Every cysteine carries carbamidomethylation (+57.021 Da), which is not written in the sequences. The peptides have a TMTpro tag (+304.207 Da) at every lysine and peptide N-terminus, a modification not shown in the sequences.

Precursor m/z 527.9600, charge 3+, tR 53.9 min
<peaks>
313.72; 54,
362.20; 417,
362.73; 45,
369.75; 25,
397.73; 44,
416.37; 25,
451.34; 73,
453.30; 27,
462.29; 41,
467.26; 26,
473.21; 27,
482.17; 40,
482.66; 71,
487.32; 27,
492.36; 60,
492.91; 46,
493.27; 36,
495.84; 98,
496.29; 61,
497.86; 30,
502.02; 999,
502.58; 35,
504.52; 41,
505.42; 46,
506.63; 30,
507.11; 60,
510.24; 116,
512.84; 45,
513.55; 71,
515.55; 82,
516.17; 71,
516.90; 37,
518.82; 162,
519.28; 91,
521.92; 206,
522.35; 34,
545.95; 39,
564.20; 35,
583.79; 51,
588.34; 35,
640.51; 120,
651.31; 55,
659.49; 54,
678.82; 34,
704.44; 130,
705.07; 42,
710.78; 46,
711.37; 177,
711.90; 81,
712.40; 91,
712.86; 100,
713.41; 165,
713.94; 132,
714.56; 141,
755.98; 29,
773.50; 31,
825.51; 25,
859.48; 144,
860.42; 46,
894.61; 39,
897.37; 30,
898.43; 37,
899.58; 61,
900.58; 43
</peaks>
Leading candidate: RFDAEATALQR
Confidence in the match: 99%
Mods: only the fixed ones
Elemental formula: C62[13C]7H113N19[15N]2O21
Backbone bonds with an ion: 7 of 10
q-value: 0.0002
Precursor neutral mass: 1580.858 Da
Labelled peaks:
- y3 +LQR, 416.37
- y4 +A, 487.32
- y5 +T, 588.34
- y6 +A, 659.49
- y8 +AE, 859.48
- b3^2+ +RFD, 362.20
- b9^2+, 640.51
- b10^2+ +Q, 704.44
- parent-H2O^3+, 521.92
- y8 isotope, 860.42

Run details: The sample was taken from Streptomyces formicae. The sample: material: whole-cell biomass; medium: SFM agar; time: 5 days growth. Cleavage enzyme: trypsin. Tandem mass spectra were obtained on Orbitrap Eclipse by means of CID fragmentation. MS2 resolution: low (0.5 m/z tolerance).